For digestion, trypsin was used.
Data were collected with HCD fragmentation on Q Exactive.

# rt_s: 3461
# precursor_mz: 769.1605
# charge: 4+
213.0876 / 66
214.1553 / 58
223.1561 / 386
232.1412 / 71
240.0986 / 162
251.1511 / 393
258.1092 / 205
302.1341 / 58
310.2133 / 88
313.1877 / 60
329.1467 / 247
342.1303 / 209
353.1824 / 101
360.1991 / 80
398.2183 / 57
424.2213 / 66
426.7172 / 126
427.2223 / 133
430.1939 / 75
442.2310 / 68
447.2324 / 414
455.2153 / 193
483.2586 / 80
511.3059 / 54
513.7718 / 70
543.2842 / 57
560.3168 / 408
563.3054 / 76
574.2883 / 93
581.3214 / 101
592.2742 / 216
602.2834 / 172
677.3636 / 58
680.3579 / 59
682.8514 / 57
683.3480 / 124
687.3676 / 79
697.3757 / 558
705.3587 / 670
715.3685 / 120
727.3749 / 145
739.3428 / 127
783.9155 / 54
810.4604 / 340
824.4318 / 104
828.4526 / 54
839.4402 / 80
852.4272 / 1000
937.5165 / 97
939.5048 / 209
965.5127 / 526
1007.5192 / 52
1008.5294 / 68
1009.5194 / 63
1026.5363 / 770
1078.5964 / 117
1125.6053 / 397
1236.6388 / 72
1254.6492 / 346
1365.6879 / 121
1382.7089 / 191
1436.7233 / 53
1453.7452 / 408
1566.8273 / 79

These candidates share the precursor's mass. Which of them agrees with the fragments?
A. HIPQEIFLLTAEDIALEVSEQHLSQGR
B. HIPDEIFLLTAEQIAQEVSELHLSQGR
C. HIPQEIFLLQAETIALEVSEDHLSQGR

B, namely HIPDEIFLLTAEQIAQEVSELHLSQGR.

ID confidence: secure, 99%
Interpreted peaks: 213.0876 [PD internal] | 223.1561 [a2] | 232.1412 [y2] | 240.0986 [EQ-H2O internal] | 251.1511 [b2] | 258.1092 [EQ internal] | 302.1341 [TAE internal] | 313.1877 [QIA internal] | 329.1467 [AEQ internal] | 342.1303 [PDE internal] | 353.1824 [b6++] | 360.1991 [y3] | 426.7172 [b7++] | 427.2223 [b7++ 13C] | 430.1939 [TAEQ internal] | 442.2310 [AEQI internal] | 447.2324 [y4] | 455.2153 [IPDE internal] | 483.2586 [b8++] | 513.7718 [y9++] | 560.3168 [y5] | 563.3054 [y10++] | 581.3214 [b10-H2O++] | 592.2742 [b5] | 602.2834 [PDEIF internal] | 677.3636 [a6] | 682.8514 [y12-H2O++] | 683.3480 [y12-NH3++] | 697.3757 [y6] | 705.3587 [b6] | 715.3685 [PDEIFL internal] | 727.3749 [y13++] | 783.9155 [y14++] | 810.4604 [y7] | 824.4318 [a7] | 839.4402 [y15-NH3++] | 852.4272 [b7] | 937.5165 [a8] | 939.5048 [y8] | 965.5127 [b8] | 1008.5294 [y9-H2O] | 1026.5363 [y9] | 1078.5964 [b9] | 1125.6053 [y10] | 1236.6388 [y11-H2O] | 1254.6492 [y11] | 1365.6879 [y12-NH3] | 1382.7089 [y12] | 1436.7233 [y13-NH3] | 1453.7452 [y13] | 1566.8273 [y14]